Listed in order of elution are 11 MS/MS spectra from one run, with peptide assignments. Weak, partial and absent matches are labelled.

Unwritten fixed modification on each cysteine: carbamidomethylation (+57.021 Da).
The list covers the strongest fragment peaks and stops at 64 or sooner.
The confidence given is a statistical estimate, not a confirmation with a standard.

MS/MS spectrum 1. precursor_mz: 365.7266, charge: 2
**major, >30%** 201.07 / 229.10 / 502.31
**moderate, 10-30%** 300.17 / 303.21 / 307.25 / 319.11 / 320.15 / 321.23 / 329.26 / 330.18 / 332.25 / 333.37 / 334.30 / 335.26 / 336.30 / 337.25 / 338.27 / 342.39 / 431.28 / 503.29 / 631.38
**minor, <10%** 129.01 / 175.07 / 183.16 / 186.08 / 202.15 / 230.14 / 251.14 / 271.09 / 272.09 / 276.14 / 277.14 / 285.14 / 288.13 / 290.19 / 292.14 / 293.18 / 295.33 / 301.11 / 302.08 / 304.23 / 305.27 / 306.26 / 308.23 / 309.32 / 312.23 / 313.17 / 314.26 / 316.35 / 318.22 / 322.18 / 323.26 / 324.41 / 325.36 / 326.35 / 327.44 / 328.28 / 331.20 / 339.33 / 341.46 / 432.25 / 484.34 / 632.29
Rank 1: VEAVGKK
Match confidence: tentative, 55%
Marked peaks: 502.31 = y5; 229.10 = b2; 201.07 = a2; 503.29 = y5 iso1; 332.25 = y3; 631.38 = y6; 300.17 = b3; 431.28 = y4; 272.09 = a3; 314.26 = y3-H2O; 432.25 = y4 iso1; 632.29 = y6 iso1

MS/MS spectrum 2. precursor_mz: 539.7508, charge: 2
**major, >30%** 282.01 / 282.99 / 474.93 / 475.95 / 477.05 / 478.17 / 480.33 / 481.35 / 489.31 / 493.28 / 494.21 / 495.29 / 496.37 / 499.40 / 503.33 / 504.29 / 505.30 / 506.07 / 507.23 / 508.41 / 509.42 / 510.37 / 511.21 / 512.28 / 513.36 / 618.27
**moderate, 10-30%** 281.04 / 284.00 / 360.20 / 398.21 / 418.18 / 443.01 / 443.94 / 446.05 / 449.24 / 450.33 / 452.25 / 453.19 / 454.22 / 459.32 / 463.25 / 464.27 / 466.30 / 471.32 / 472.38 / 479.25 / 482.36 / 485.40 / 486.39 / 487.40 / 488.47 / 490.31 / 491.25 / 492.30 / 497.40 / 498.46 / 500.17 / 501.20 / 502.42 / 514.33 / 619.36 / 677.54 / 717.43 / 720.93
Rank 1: CGGSVEEGKR
Match confidence: good, 90%
Modifications: only the fixed ones; Mass error: -0.2 ppm; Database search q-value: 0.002
Marked peaks: 618.27 = y5; 489.31 = y4; 360.20 = y3; 717.43 = y6; 619.36 = y5 iso1

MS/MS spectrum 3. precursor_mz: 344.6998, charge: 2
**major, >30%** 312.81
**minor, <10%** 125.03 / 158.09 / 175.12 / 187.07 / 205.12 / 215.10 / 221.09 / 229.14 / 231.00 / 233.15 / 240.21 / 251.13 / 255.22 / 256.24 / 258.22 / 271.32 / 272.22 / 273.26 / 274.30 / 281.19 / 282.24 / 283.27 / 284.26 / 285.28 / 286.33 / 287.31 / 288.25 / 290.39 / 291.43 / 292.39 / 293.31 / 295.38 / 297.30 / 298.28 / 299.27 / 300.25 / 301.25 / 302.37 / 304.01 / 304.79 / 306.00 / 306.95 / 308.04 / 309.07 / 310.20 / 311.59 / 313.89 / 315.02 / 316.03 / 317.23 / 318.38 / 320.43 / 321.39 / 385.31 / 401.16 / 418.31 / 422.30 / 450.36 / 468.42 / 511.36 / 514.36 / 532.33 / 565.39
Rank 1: none found

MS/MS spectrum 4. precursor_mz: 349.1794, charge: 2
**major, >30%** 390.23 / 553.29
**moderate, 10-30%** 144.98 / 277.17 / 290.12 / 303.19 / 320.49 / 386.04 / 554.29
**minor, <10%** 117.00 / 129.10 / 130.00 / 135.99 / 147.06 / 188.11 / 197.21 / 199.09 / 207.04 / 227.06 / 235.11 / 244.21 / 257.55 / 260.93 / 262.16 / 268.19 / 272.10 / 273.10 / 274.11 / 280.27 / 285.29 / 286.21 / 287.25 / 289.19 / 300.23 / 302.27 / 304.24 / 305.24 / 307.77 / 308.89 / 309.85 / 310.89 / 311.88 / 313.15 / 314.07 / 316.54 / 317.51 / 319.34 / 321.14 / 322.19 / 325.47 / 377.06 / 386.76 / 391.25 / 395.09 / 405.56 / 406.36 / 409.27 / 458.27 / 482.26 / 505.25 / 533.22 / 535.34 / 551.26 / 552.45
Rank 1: GSYSGVK
Match confidence: fair, 80%
Marked peaks: 553.29 = y5; 390.23 = y4; 303.19 = y3; 554.29 = y5 iso1; 144.98 = b2; 320.49 = y6^2; 277.17 = y5^2; 290.12 = b3-H2O; 135.99 = imm(Y); 117.00 = a2; 147.06 = y1; 533.22 = b6-H2O; 391.25 = y4 iso1; 129.10 = y1-H2O; 395.09 = b4; 551.26 = b6

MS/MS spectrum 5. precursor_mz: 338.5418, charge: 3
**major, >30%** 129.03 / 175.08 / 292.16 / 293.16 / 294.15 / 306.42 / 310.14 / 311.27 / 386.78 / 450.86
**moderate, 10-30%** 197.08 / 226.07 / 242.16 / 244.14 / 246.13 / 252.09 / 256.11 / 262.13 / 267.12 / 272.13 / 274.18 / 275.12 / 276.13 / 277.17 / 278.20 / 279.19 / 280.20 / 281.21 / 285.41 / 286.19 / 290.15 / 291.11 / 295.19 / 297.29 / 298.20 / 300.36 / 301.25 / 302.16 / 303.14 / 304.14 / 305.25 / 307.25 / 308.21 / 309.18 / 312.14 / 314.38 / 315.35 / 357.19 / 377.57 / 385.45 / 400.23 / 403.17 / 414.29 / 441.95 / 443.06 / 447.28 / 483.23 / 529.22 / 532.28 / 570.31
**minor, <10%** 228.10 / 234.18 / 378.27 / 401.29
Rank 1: LKDSGLRPK
Match confidence: fair, 75%
Marked peaks: 386.78 = y7^2; 450.86 = y8^2; 129.03 = y1-H2O; 400.23 = y3; 570.31 = y5; 244.14 = y2; 357.19 = b3; 242.16 = b2

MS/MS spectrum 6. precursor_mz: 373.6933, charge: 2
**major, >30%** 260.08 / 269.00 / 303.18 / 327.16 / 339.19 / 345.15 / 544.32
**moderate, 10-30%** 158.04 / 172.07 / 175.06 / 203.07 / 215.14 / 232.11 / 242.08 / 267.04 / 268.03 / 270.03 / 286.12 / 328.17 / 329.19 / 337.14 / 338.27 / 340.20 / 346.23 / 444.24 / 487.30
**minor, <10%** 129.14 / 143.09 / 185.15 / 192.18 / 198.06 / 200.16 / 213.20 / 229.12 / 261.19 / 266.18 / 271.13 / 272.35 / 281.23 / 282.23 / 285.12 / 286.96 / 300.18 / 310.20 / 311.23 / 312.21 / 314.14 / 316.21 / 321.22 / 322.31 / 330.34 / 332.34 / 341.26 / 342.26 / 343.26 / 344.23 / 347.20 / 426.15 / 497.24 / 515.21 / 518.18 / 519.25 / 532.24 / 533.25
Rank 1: DSGIAAGR
Match confidence: good, 85%
Modifications: none; Mass error: +0.2 ppm; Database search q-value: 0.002; Species: Trypanosoma cruzi
Marked peaks: 544.32 = y6; 303.18 = y3; 260.08 = b3; 175.06 = a2 or y1; 286.12 = y3-NH3; 444.24 = b5; 242.08 = b3-H2O; 215.14 = y2-NH3; 203.07 = b2; 232.11 = y2 or a3; 158.04 = y1-NH3; 487.30 = y5; 426.15 = b5-H2O; 515.21 = b6; 285.12 = y3-H2O; 185.15 = b2-H2O; 497.24 = b6-H2O

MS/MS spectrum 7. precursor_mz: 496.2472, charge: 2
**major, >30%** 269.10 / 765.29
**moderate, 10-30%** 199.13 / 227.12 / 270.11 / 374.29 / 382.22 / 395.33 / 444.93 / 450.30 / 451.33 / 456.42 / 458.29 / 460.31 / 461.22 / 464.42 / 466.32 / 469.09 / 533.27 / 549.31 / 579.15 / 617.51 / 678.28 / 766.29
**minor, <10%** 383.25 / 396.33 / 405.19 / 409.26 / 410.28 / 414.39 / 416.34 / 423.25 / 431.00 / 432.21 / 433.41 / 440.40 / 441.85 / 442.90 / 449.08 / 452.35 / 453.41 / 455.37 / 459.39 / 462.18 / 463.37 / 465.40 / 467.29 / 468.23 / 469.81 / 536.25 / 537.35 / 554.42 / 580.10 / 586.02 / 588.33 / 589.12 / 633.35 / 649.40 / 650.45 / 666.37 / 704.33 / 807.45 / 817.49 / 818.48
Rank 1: ILSVDCER
Match confidence: good, 90%
Modifications: only the fixed ones; Mass error: -0.6 ppm; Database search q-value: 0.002; Species: Trypanosoma cruzi
Marked peaks: 765.29 = y6; 579.15 = y4; 227.12 = b2; 766.29 = y6 iso1; 678.28 = y5; 199.13 = a2; 395.33 = b4-H2O; 817.49 = b7; 580.10 = y4 iso1

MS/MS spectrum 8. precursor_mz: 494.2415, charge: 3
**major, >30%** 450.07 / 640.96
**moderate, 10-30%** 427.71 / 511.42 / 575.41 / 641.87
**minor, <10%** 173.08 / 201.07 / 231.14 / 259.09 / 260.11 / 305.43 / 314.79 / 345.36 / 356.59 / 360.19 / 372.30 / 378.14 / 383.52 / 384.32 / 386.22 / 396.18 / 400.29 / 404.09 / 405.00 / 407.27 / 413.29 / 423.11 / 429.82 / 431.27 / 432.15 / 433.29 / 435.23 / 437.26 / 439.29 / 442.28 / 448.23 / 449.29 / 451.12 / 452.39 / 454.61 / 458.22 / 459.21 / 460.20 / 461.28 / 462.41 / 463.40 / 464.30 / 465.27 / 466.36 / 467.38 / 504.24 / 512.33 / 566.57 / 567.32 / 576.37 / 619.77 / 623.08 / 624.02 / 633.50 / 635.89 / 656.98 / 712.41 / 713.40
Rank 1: SLMQYDDEPVKR
Match confidence: good, 85%
Modifications: none; Mass error: -0.1 ppm; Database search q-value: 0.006; Species: Trypanosoma cruzi
Marked peaks: 640.96 = y10^2; 575.41 = y9^2; 511.42 = y8^2; 201.07 = b2

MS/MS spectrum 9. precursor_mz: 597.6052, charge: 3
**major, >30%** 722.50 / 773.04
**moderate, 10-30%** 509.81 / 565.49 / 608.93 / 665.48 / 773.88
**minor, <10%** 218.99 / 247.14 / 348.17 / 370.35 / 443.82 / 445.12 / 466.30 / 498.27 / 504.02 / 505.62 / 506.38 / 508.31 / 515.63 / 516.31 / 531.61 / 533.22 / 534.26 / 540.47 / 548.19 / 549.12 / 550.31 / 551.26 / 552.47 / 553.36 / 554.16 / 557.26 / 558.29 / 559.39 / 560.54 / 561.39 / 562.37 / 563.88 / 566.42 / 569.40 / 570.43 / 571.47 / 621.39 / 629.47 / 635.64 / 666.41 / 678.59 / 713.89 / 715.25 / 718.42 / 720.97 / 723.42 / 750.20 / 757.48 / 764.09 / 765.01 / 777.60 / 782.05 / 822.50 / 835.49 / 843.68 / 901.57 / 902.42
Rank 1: DMTNLSNEEQYYRK
Match confidence: firm, 99%
Modifications: none; Mass error: -0.2 ppm; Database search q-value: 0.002; Species: Trypanosoma cruzi
Marked peaks: 773.04 = y12^2; 722.50 = y11^2; 608.93 = y9^2; 665.48 = y10^2; 509.81 = y12-H2O^3; 565.49 = y8^2; 764.09 = y12-H2O^2; 247.14 = b2; 629.47 = y4; 466.30 = y3; 757.48 = y5; 348.17 = b3

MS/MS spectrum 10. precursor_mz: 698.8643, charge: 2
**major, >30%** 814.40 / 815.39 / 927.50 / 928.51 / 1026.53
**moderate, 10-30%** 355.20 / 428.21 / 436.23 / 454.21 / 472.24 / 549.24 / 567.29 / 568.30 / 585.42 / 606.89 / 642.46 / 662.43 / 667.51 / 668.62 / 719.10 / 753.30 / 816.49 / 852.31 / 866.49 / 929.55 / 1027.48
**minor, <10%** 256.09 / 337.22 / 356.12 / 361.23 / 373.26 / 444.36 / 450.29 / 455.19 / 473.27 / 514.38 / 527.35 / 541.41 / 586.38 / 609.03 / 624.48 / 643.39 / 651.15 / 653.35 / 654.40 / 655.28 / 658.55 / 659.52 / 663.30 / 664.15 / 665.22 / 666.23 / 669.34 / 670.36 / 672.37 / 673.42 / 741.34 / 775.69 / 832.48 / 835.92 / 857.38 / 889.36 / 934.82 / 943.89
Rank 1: no peptide assigned

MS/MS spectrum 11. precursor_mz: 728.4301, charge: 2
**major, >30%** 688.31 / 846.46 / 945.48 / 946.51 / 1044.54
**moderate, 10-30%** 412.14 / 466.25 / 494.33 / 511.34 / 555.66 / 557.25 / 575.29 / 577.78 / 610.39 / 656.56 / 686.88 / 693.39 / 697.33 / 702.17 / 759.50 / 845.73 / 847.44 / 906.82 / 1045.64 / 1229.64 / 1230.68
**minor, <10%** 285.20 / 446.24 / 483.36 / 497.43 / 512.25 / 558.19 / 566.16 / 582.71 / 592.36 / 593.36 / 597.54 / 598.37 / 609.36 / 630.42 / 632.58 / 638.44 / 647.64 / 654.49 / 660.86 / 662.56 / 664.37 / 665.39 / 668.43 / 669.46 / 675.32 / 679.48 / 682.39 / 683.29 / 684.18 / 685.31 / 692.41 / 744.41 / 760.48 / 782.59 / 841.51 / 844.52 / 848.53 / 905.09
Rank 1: LRARLYTAVHQK
Match confidence: good, 85%
Modifications: none; Mass error: -0.9 ppm; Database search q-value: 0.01; Species: Trypanosoma cruzi
Marked peaks: 846.46 = y7; 945.48 = b8; 946.51 = b8 iso1; 1044.54 = b9; 847.44 = y7 iso1; 610.39 = b5; 1045.64 = b9 iso1; 412.14 = y3; 511.34 = y4; 683.29 = y6; 497.43 = b4; 593.36 = b5-NH3; 592.36 = b5-H2O

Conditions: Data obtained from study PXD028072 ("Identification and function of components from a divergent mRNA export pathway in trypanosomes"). The sample under study is from Trypanosoma cruzi Dm28c. Conditions of this sample: strain: Dm28c; genotype: wild type. The proteins had been digested by trypsin. The measurements were made on LTQ Orbitrap XL ETD. Low-resolution MS/MS; allow 0.5 m/z on fragment masses.